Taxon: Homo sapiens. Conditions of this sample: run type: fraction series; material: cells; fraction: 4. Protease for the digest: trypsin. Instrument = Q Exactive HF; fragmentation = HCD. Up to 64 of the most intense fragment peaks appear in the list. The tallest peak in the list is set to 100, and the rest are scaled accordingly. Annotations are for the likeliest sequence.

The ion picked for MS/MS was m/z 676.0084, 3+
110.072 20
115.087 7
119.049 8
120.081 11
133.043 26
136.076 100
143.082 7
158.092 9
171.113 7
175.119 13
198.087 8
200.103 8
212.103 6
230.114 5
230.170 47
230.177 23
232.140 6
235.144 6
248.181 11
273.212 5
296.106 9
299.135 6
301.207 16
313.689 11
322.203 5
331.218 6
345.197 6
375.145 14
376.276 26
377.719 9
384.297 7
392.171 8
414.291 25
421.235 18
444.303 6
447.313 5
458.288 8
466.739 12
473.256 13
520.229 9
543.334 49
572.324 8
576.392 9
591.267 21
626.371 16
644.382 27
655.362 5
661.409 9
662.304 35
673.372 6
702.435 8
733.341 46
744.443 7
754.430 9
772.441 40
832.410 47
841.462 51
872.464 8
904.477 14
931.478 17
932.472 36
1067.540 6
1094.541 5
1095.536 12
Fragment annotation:
* 175.119 = y1 +R
* 232.140 = y2 +G
* 392.171 = y3 +C[+57.0215]
* 520.229 = y4 +Q
* 591.267 = y5 +A
* 662.304 = y6 +A
* 733.341 = y7 +A
* 832.410 = y8 +V
* 931.478 = y9 +V
* 1094.541 = y10 +Y
* 301.207 = b1 +[+229.1629]-A
* 414.291 = b2 +I
* 543.334 = b3 +E
* 644.382 = b4 +T
* 772.441 = b5 +Q
* 932.472 = b6 +C[+57.0215]
* 1095.536 = b7 +Y
* 158.092 = y1-NH3
* 375.145 = y3-NH3
* 626.371 = b4-H2O
* 754.430 = b5-H2O
* 273.212 = a1
* 744.443 = a5
* 904.477 = a6
* 1067.540 = a7
* 115.087 = internal AA-CO
* 143.082 = internal AA
* 171.113 = internal VA
* 200.103 = internal AQ
* 212.103 = internal TQ-H2O
* 230.114 = internal TQ
* 133.043 = immonium C(cam)
* 136.076 = immonium Y
* 230.170 = cleaved tag
Peptide call: [+229.1629]-AIETQC[+57.0215]YVVAAAQC[+57.0215]GR
Estimated probability: 99%
Modified residues: a TMT 6/10/11-plex tag on the N-terminus, carbamidomethylation on C6 and carbamidomethylation on C14 | Chemical formula: C82[13C]4H141N24[15N]O27S2 | Cleavages seen: 15 of 15 | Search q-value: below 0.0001 | Species: Homo sapiens | Observed mass: 2025.003 Da